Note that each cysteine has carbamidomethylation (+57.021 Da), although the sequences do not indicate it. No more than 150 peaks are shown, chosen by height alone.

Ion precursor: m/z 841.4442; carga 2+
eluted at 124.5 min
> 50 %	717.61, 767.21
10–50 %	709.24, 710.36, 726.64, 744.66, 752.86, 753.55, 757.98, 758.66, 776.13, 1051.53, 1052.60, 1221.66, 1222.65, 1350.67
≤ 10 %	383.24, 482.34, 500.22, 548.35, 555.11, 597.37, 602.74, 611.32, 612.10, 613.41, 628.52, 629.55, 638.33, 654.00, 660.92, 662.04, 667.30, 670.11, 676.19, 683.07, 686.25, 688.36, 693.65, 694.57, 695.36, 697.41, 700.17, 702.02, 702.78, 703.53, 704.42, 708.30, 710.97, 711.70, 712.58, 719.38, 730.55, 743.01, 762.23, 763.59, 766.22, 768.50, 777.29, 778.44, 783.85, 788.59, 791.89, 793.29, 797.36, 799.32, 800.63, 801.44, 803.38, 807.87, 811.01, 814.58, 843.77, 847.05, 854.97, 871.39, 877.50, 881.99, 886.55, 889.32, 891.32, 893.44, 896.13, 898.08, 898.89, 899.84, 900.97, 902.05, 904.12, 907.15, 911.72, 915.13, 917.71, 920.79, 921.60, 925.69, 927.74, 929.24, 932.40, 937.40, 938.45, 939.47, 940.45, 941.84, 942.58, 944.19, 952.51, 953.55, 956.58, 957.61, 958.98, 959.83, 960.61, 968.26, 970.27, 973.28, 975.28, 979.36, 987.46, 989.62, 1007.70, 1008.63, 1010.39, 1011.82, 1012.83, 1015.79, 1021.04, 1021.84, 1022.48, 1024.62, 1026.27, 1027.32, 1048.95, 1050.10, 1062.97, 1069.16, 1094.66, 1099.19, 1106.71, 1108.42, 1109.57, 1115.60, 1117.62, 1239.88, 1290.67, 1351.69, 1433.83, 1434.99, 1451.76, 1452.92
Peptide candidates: {"DRLYFENIGLETVL": "99%"}
Mods: none; Calculated monoisotopic mass: 1680.8723 Da; Precursor mass error: +0.9 ppm; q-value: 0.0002; Neutral mass: 1680.874 Da
Peak labels:
548.35 b4
611.32 b10^2+
613.41 y6-H2O
695.36 b5
717.61 b12-H2O^2+
726.64 b12^2+
744.66 y7
776.13 b13^2+
938.45 b7
1051.53 b8
1052.60 b8 isotope
1108.42 b9
1109.57 b9 isotope
1117.62 y10-NH3
1221.66 b10
1222.65 b10 isotope
1350.67 b11
1351.69 b11 isotope
1451.76 b12
1452.92 b12 isotope

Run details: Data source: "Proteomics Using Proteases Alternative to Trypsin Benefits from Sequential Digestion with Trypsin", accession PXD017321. The specimen is from Schizosaccharomyces pombe OY26. Recorded for this sample: strain: oy26; material: whole cell lysate; extract: in-gel digest with AspN. The protease used was Asp-N. Tandem mass spectra were obtained on LTQ Orbitrap Elite by means of CID fragmentation. Fragment m/z values are accurate only to about 0.5.